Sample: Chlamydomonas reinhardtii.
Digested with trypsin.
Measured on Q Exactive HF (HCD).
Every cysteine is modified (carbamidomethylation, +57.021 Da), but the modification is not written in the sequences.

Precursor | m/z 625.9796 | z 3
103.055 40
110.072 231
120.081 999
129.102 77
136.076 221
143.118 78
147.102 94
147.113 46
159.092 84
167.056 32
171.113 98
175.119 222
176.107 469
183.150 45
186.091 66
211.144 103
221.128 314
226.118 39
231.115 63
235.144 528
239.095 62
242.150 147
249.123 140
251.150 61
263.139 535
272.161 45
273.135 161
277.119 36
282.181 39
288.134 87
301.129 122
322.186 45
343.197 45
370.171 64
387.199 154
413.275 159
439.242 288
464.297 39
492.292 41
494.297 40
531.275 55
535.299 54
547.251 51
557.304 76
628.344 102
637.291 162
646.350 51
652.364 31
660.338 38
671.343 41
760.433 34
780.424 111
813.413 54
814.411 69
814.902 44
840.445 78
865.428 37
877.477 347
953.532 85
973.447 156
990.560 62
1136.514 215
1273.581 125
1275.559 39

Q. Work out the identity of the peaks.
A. 175.119 [y1 +R]; 387.199 [y3 +PD]; 557.304 [y5 +GL]; 628.344 [y6 +A]; 813.413 [y8 +GQ]; 973.447 [y9 +C]; 1136.514 [y10 +Y]; 1273.581 [y11 +H]; 637.291 [y11^2+]; 814.411 [y15^2+]; 249.123 [b2 +FT]; 370.171 [y3-17]; 231.115 [b2-18]; 288.134 [b3-18]; 221.128 [a2]; 143.118 [int GI-28]; 171.113 [int GI]; 183.150 [int LP-28]; 211.144 [int LP]; 242.150 [int GIA]; 251.150 [int IH]; 272.161 [int TGI]; 273.135 [int HY-28]; 301.129 [int HY]; 322.186 [int AIH]; 343.197 [int TGIA]; 110.072 [imm(H)]; 120.081 [imm(F)]; 136.076 [imm(Y)]

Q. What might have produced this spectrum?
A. FTGIAIHYCGQAGLPDR [99%]

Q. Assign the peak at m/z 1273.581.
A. The signal at m/z 1273.581 corresponds to y11, namely the last 11 residues (HYCGQAGLPDR), charge 1+.

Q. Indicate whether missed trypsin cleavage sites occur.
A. None present.